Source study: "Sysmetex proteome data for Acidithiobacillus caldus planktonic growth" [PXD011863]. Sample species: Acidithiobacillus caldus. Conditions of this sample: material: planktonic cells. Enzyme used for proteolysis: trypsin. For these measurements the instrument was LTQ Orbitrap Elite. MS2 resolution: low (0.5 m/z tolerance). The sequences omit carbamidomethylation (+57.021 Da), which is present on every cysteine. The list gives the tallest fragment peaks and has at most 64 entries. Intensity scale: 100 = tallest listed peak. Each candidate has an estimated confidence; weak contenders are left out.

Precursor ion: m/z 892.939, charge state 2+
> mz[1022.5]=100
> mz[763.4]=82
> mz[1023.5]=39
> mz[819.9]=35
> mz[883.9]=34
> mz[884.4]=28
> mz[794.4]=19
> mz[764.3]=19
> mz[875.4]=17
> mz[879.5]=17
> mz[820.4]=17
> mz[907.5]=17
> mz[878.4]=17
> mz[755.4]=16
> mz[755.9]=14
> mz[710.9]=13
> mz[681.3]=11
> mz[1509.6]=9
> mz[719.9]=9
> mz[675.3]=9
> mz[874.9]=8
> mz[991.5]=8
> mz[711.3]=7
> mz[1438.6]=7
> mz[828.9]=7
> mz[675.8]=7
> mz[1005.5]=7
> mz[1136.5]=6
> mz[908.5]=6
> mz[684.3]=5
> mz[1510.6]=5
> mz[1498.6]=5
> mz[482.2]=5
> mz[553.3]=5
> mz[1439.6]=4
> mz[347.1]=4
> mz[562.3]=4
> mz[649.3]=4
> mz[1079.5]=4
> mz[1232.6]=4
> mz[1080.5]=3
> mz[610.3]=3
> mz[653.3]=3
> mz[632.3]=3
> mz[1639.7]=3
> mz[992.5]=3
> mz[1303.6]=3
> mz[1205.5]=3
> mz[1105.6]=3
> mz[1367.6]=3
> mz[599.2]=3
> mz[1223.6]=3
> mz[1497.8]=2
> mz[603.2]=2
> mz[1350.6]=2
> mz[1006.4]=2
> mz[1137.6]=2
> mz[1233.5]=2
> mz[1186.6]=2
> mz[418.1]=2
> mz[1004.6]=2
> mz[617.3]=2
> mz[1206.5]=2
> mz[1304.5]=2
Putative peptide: RMGHAGAIIDGGSGSAAEK
Certainty: secure, 99%
Elemental formula: C72H121N25O26S
Share of listed intensity explained: 81%
Protein match: Succinate--CoA ligase [ADP-forming] subunit alpha (sucD, A0A1E7YTK5)
Order taken from the database: R1-M2, G3-H4, G14-S15
Ions assigned: [(1022.5, "b10"), (763.4, "y9"), (1023.5, "b10 isotope"), (819.9, "b18++"), (883.9, "precursor-H2O++"), (794.4, "b8"), (764.3, "y9 isotope"), (879.5, "a9"), (907.5, "b9"), (878.4, "y10"), (755.4, "b17++"), (710.9, "b16-H2O++"), (681.3, "b7"), (1509.6, "b17"), (719.9, "b16++"), (675.3, "b15-H2O++"), (991.5, "y11"), (1438.6, "b16"), (1005.5, "b10-NH3"), (1136.5, "b12"), (908.5, "b9 isotope"), (684.3, "b15++"), (1510.6, "b17 isotope"), (482.2, "b4"), (553.3, "b5"), (1439.6, "b16 isotope"), (347.1, "y3"), (562.3, "y6"), (649.3, "y7"), (1079.5, "b11"), (1232.6, "y14"), (610.3, "b6"), (653.3, "a7"), (632.3, "y7-NH3"), (992.5, "y11 isotope"), (1303.6, "y15"), (1367.6, "b15"), (1223.6, "b13"), (1497.8, "y17"), (1350.6, "b15-NH3"), (1006.4, "b10-NH3 isotope"), (1137.6, "b12 isotope"), (1233.5, "y14 isotope"), (418.1, "y4"), (1004.6, "b10-H2O"), (1304.5, "y15 isotope")]